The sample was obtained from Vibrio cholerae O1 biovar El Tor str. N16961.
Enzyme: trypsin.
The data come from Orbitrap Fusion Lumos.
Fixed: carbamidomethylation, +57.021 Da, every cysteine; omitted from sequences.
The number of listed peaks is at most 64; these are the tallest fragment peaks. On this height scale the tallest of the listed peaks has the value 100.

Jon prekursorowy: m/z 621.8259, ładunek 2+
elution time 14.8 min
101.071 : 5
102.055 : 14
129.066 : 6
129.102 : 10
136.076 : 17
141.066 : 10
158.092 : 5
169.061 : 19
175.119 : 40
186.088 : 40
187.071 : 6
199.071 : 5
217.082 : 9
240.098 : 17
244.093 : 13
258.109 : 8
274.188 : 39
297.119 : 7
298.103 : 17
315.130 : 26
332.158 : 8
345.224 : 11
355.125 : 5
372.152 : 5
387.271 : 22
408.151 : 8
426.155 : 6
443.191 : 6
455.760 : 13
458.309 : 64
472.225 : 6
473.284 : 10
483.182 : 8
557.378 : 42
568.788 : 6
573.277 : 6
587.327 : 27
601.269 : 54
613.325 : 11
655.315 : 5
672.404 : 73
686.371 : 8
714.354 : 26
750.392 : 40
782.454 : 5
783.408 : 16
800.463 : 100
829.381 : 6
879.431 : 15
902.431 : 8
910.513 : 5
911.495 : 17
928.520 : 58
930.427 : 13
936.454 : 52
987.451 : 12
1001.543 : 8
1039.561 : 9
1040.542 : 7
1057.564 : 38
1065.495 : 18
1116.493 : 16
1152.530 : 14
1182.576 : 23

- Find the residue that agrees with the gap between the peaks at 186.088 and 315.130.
  A gap of 129.042 fits glutamate (E), residue mass 129.043.

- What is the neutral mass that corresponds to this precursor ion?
  Multiplying (m/z − 1.00728) by 2 gives a neutral mass of 1241.637 Da.

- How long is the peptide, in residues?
  The peptide is 11 residues long.

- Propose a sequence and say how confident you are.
  ANEQQDVAIVR [99%]

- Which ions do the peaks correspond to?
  [(101.071, "immonium Q"), (102.055, "immonium E"), (158.092, "a2"), (169.061, "b2-NH3"), (175.119, "y1"), (186.088, "b2"), (240.098, "internal EQ-H2O"), (244.093, "internal NE"), (258.109, "internal EQ"), (274.188, "y2"), (297.119, "b3-H2O"), (298.103, "b3-NH3"), (315.130, "b3"), (372.152, "internal NEQ"), (387.271, "y3"), (443.191, "b4"), (455.760, "y8-H2O(2+)"), (458.309, "y4"), (557.378, "y5"), (672.404, "y6"), (782.454, "y7-H2O"), (800.463, "y7"), (910.513, "y8-H2O"), (911.495, "y8-NH3"), (928.520, "y8"), (1039.561, "y9-H2O"), (1040.542, "y9-NH3"), (1057.564, "y9")]
Apparently also in the isolation window: SRGNGELSEGEYNQAVR (3+, m/z 622.63): y3 345.224, b5 472.225, y4 473.284, y5 587.327, b6 601.269, b7 714.354, y6 750.392, y7 879.431, b9 930.427, y8 936.454, b10 987.451, y9 1065.495, b11 1116.493, y10 1152.530